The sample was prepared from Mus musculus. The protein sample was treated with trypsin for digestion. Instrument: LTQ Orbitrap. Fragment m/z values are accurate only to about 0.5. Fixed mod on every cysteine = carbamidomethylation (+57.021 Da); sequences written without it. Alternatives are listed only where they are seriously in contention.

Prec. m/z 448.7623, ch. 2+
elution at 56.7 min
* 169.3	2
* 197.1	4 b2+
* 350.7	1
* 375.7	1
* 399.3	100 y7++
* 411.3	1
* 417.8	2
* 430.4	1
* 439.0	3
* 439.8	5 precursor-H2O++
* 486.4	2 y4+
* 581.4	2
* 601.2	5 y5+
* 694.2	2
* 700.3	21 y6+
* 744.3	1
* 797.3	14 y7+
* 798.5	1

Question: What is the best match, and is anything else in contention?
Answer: VPVDVAYK(+6)
Confidence: 0.99

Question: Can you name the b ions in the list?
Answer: b2.